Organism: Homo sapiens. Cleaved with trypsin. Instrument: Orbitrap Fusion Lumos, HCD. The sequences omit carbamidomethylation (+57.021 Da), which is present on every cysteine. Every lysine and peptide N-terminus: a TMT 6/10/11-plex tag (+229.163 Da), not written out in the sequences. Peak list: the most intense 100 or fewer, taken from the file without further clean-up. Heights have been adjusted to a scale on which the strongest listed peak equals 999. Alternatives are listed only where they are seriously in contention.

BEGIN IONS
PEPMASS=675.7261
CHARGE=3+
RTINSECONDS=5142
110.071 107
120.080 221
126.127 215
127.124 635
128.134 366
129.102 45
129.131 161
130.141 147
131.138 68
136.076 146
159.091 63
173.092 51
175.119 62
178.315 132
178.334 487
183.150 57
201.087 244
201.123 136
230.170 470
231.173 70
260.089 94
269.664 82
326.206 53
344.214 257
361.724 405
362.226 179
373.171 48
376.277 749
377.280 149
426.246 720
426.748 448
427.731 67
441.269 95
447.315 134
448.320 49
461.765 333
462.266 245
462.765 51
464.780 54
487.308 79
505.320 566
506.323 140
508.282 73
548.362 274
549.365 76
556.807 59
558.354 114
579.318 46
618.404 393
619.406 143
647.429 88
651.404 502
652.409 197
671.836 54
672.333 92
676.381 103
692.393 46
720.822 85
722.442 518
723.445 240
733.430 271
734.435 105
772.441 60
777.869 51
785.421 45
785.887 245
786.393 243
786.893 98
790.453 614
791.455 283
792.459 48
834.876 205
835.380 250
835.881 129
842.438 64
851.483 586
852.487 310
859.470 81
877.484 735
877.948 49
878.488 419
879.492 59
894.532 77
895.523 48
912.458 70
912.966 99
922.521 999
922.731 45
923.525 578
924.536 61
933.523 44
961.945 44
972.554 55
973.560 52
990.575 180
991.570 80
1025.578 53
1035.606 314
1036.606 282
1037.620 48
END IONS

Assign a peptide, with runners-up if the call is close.
NPPLAEALLSGDLEK (confident)

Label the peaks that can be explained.
376.277 is y1 +K; 505.320 is y2 +E; 618.404 is y3 +L; 733.430 is y4 +D; 790.453 is y5 +G; 877.484 is y6 +S; 990.575 is y7 +L; 344.214 is b1 +N; 441.269 is b2 +P; 651.404 is b4 +PL; 722.442 is b5 +A; 851.483 is b6 +E; 922.521 is b7 +A; 1035.606 is b8 +L; 487.308 is y2-18; 772.441 is y5-18; 859.470 is y6-18; 972.554 is y7-18; 894.532 is a7; 173.092 is AE-28 internal; 201.087 is AE internal; 201.123 is LS internal; 260.089 is SGD internal; 373.171 is LSGD internal; 579.318 is PPLAEA internal; 230.170 is whole tag; 126.127 is tag reporter; 127.124 is tag reporter; 128.134 is tag reporter; 129.131 is tag reporter; 130.141 is tag reporter; 131.138 is tag reporter; 231.173 is whole tag iso1; 377.280 is y1 iso1; 506.323 is y2 iso1; 619.406 is y3 iso1; 652.409 is b4 iso1; 723.445 is b5 iso1; 734.435 is y4 iso1; 791.455 is y5 iso1; 792.459 is y5 iso2; 852.487 is b6 iso1; 878.488 is y6 iso1; 879.492 is y6 iso2; 923.525 is b7 iso1; 924.536 is b7 iso2; 973.560 is y7-18 iso1; 991.570 is y7 iso1; 1036.606 is b8 iso1

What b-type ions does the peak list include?
b1, b2, b4, b5, b6, b7 and b8.

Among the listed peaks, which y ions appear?
y1, y2, y3, y4, y5, y6 and y7.